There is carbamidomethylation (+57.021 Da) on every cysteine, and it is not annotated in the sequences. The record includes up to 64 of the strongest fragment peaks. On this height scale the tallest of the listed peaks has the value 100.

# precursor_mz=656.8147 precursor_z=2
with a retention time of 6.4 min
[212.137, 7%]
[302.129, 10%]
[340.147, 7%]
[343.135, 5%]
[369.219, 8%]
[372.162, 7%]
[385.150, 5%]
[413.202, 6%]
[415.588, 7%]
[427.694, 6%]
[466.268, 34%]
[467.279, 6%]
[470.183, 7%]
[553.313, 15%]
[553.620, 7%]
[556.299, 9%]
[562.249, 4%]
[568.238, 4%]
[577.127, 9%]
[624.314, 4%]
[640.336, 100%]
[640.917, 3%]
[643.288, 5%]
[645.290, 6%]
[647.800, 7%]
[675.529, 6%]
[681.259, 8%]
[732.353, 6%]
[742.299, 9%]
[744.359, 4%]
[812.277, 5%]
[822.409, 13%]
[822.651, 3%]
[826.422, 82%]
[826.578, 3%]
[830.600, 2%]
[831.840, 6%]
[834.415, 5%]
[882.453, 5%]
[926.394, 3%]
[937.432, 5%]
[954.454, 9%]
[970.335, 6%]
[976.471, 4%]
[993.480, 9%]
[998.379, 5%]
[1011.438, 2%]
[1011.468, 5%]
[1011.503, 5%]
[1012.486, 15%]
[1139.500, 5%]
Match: SDVGQWSSPPPR
Probability correct: 0.90
Modified residues: none | Theoretical neutral mass: 1311.6208 Da | Precursor error: -4.5 ppm | Bond coverage: 5 of 11 | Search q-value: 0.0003 | Source protein: Complement decay-accelerating factor, GPI-anchored (Cd55, Q61475) | Protein's organism: Mus musculus | Residues whose order the peaks leave open: S1-V3, G4-Q5, S8-P9, P10-R12
Marked peaks:
- b3, 302.129
- y3, 369.219
- internal GQW, 372.162
- b5-NH3, 470.183
- y5, 553.313
- y6, 640.336
- parent-H2O^2+, 647.800
- y7, 826.422
- b9-H2O, 926.394
- y9-H2O, 993.480
- y9, 1011.503

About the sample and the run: Sampled organism(s): Mus musculus. Proteins were subjected to digestion with trypsin. These spectra were measured on timsTOF Pro.